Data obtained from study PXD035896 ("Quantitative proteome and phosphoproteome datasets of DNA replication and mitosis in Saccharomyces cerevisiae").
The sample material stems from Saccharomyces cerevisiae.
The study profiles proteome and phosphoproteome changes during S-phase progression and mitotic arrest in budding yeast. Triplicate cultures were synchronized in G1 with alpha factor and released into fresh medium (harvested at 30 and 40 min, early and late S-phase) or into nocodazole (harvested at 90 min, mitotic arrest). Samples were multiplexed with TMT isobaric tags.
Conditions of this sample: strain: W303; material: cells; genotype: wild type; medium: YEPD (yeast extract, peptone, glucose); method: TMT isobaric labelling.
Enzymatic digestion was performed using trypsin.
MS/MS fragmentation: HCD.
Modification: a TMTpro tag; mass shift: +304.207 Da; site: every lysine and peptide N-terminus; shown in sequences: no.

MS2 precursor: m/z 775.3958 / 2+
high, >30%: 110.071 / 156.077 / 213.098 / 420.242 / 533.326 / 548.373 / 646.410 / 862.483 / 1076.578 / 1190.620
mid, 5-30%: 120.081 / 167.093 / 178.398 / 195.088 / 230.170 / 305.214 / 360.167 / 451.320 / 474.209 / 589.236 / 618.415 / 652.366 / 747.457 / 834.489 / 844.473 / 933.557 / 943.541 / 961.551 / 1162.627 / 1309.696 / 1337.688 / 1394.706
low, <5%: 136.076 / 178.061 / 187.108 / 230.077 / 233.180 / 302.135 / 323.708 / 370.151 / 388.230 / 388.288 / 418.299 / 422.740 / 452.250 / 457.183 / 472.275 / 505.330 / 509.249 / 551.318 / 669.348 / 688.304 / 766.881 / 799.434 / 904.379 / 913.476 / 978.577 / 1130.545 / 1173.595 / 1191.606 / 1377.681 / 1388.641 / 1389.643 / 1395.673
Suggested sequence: DLLESVDNFGH [99%]
Modifications: only the fixed ones
Elemental formula: C62[13C]7H105N15[15N]2O23
Theoretical neutral mass: 1548.7745 Da
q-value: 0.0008
Source protein: GrpE protein homolog, mitochondrial (MGE1, P38523)
Position in protein: 120-130
Taxon: Saccharomyces cerevisiae
Measured neutral mass: 1548.777 Da
Termini: one end was not made by the enzyme
Fragment assignments:
* 110.071 = immonium H
* 120.081 = immonium F
* 156.077 = y(1)
* 187.108 = SV internal
* 195.088 = y(2)-H2O
* 213.098 = y(2)
* 230.077 = DN internal
* 302.135 = SVD internal
* 305.214 = tag ion
* 360.167 = y(3)
* 420.242 = b(1)
* 457.183 = y(4)-NH3
* 474.209 = y(4)
* 505.330 = a(2)
* 533.326 = b(2)
* 589.236 = y(5)
* 618.415 = a(3)
* 646.410 = b(3)
* 688.304 = y(6)
* 766.881 = p-NH3++
* 834.489 = a(5)
* 844.473 = b(5)-H2O
* 862.483 = b(5)
* 904.379 = y(8)
* 933.557 = a(6)
* 943.541 = b(6)-H2O
* 961.551 = b(6)
* 1076.578 = b(7)
* 1130.545 = y(10)
* 1162.627 = a(8)
* 1173.595 = b(8)-NH3
* 1190.620 = b(8)
* 1309.696 = a(9)
* 1337.688 = b(9)
* 1377.681 = b(10)-NH3
* 1394.706 = b(10)